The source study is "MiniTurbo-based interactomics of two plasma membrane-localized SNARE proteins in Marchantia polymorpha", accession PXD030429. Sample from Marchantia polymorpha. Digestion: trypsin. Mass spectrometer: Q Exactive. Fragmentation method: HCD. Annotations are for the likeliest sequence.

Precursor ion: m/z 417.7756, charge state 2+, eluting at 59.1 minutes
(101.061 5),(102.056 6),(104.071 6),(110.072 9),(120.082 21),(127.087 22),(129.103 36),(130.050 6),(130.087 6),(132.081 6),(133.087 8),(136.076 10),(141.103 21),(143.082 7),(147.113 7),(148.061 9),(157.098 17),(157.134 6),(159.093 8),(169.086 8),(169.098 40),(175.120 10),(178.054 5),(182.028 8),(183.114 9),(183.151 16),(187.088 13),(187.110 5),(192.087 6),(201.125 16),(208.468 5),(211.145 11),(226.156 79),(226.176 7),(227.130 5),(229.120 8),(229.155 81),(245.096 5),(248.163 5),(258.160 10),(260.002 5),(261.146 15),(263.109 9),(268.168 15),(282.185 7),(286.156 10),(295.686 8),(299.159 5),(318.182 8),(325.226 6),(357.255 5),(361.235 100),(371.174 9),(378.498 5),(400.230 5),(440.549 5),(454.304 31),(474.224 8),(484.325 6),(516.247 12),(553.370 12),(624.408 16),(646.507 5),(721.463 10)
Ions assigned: {"183.15": "a2", "211.15": "b2", "229.16": "y2", "268.17": "int. PAV", "282.19": "b3", "325.23": "int. VPK", "357.26": "y3", "361.24": "y7²⁺", "454.30": "y4", "553.37": "y5", "624.41": "y6", "721.46": "y7"}
Proposed sequence: IPAVPKPI
How sure: 0.99
Mods: none
Share of listed intensity explained: 35%
Bond coverage: 6 of 7
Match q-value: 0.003
Protein's organism: Marchantia polymorpha
Precursor neutral mass: 833.537 Da
Specificity: one end was not made by the enzyme
Order not fixed by the main ion series: P7-I8